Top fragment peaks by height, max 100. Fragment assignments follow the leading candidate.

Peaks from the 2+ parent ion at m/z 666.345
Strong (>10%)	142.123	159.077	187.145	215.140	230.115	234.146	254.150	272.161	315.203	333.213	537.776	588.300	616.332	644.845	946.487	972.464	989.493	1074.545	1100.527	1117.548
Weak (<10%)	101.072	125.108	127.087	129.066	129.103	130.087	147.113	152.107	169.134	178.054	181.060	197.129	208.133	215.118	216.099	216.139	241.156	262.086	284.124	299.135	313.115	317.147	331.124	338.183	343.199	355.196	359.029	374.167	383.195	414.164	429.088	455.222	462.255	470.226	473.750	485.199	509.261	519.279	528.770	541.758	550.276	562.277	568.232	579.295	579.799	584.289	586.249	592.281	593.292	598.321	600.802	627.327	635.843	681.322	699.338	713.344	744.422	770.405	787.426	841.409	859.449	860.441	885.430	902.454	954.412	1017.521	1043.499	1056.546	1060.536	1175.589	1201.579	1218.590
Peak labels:
101.072: internal-GA-28
129.066: internal-GA
129.103: y1-18
130.087: y1-17
147.113: y1
159.077: internal-TG
187.145: a2
197.129: b2-18
215.140: b2
216.099: internal-GAS
230.115: internal-TGA
234.146: y2
254.150: b3-18
272.161: b3
284.124: internal-PGE
315.203: y3-18
317.147: internal-TGAS
331.124: internal-GASD
333.213: y3
343.199: b4
374.167: internal-SDK(+43.01)
383.195: internal-PGEV
455.222: internal-K(+43.01)PGE
462.255: y4
470.226: internal-PGEVS
519.279: y5
550.276: y11-18(2+)
584.289: b12-18(2+)
593.292: b12(2+)
598.321: y6-18
600.802: y12-18(2+)
616.332: y6
699.338: b7-17
770.405: y7-17
787.426: y7
885.430: y8-17
902.454: y8
972.464: y9-17
989.493: y9
1043.499: y10-17
1060.536: y10
1100.527: y11-17
1117.548: y11
1201.579: y12-17
1218.590: y12
ID: LTGASDK(+43.01)PGEVSK
P(correct): 90%
Runners-up: -
Modifications: carbamylation on K7
Formula: C55H94N16O22
Theoretical neutral mass: 1330.6729 Da
From protein: Gamma-butyrobetaine dioxygenase (BBOX1, O75936)
Residues: 152-164
Organism: Homo sapiens

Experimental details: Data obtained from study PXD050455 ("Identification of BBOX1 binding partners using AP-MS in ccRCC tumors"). Species of origin: Homo sapiens. The sample: material: cell-derived xenograft tumor; extract: HA-agarose immunoprecipitate, tryptic digest. Proteins were digested with trypsin. For these measurements the instrument was Q Exactive HF and fragmentation was done by HCD.